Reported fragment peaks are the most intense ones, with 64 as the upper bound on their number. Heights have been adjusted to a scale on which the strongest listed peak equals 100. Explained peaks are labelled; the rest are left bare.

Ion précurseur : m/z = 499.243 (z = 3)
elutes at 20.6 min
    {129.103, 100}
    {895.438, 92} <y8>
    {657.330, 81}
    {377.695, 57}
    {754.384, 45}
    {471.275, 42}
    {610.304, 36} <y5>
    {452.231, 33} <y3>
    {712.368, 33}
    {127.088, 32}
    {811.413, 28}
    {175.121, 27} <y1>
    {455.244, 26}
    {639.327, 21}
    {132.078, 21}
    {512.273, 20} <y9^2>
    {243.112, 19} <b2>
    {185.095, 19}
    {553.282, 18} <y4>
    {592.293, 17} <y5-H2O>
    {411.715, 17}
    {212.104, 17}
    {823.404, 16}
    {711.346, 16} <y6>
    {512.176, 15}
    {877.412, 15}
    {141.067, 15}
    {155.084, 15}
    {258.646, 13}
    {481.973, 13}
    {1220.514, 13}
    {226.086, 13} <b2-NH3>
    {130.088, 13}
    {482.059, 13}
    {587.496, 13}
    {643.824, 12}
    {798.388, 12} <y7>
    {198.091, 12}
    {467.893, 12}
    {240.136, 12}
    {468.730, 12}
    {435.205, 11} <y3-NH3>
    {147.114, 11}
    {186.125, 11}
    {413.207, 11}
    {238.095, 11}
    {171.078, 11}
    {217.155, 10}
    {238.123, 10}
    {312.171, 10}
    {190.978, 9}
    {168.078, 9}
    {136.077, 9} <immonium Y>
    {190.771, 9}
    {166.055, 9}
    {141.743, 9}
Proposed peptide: NQTEKPSTGTYNR - firm
Modified residues: none
Formula: C61H98N20O24
Calculated monoisotopic mass: 1494.7063 Da
Backbone bonds with an ion: 9 of 12
Neutral mass: 1494.707 Da

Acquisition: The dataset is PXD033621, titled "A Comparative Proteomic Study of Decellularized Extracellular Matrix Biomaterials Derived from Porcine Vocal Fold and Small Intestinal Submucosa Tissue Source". The sample originates from Sus scrofa. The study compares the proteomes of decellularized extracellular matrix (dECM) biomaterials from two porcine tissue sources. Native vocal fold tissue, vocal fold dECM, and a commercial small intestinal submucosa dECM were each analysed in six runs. Recorded for this sample: material: small intestinal submucosa; treatment: decellularized (commercial). Cleaved with trypsin. The experiment used Orbitrap Fusion as its mass spectrometer.